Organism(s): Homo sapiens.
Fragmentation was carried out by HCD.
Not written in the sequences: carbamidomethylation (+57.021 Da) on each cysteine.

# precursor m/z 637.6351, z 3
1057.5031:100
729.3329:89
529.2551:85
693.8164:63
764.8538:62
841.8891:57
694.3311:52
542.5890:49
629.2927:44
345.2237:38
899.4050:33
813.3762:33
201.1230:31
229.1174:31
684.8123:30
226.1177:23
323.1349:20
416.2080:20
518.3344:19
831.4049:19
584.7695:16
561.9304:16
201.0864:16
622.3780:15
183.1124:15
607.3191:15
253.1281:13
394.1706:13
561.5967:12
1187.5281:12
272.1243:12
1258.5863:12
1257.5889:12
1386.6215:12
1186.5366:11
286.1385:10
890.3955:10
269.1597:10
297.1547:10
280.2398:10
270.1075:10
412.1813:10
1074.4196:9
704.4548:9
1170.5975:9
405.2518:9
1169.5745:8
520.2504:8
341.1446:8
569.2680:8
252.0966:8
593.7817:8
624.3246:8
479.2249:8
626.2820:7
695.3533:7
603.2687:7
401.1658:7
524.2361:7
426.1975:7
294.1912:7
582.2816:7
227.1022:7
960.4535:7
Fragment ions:
y3 +GLR: 345.2237
y5 +FD: 607.3191
y7 +HS: 831.4049
y7 2+: 416.2080
y8 +E: 960.4535
y9 +P: 1057.5031
y9 2+: 529.2551
y10 +E: 1186.5366
y10 2+: 593.7817
y11 +A: 1257.5889
y11 2+: 629.2927
y12 +E: 1386.6215
y12 2+: 693.8164
y13 2+ +A: 729.3329
y14 2+ +A: 764.8538
y15 2+ +P: 813.3762
y15 3+: 542.5890
y16 2+ +G: 841.8891
y16 3+: 561.5967
y17 2+ +D: 899.4050
b2 +LD: 229.1174
b3 +G: 286.1385
y9-H2O 2+: 520.2504
y10-H2O 2+: 584.7695
y12-H2O 2+: 684.8123
y17-H2O 2+: 890.3955
a2: 201.1230
int. AE: 201.0864
int. GPA: 226.1177
int. EP: 227.1022
int. DGP: 270.1075
int. AAE: 272.1243
int. GPAA: 297.1547
int. DGPA: 341.1446
int. AEAE: 401.1658
y16 3+ isotope: 561.9304
y11 isotope: 1258.5863
Best hit: LDGPAAEAEPEHSFDGLR (secure)
Chemical formula: C82H123N23O30 | Theoretical neutral mass: 1909.8806 Da | Mass error: +1.5 ppm | Bond coverage: 13 of 17 | Protein's organism: Homo sapiens | Order not shown by the fragments: H12-S13, F14-D15, G16-R18